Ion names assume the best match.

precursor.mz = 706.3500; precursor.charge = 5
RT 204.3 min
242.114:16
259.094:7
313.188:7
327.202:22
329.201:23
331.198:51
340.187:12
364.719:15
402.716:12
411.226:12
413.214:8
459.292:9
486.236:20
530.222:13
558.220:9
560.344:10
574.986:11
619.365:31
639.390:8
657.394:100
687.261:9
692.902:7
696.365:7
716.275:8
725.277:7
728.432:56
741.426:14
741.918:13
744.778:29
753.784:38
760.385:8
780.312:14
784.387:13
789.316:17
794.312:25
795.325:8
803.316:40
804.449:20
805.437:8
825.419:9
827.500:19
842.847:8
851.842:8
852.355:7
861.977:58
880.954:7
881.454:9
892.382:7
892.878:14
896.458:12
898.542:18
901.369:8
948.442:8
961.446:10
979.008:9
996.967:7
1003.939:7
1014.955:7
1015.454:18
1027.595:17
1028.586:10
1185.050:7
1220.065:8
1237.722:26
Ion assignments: 331.198 y3 +PSK, 459.292 y4 +K, 560.344 y5 +T, 657.394 y6 +P, 329.201 y6^2+, 728.432 y7 +A, 364.719 y7^2+, 827.500 y8 +V, 898.542 y9 +A, 1027.595 y10 +E, 1237.722 y12 +PL, 619.365 y12^2+, 692.902 y13^2+ +F, 741.426 y14^2+ +P, 861.977 y17^2+ +PGS, 574.986 y17^3+, 313.188 y3-H2O, 639.390 y6-H2O, 804.449 y16-H2O^2+, 242.114 int(PGS), 327.202 int(PTK), 340.187 int(PLE), 411.226 int(PLEA), 486.236 int(PGSPF)
Putative IDs:
1) [Acetyl]-EEGPYEVEVTYDGVPVPGSPFPLEAVAPTKPSK - fairly high, 90%
Molecular formula: C162H243N35O53; Calculated mass: 3526.7395 Da; Matched intensity: 55%; Backbone bonds with an ion: 12 of 32; Precursor neutral mass: 3526.714 Da

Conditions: Sample from Homo sapiens. The protein sample was treated with trypsin for digestion. Fragmentation by HCD.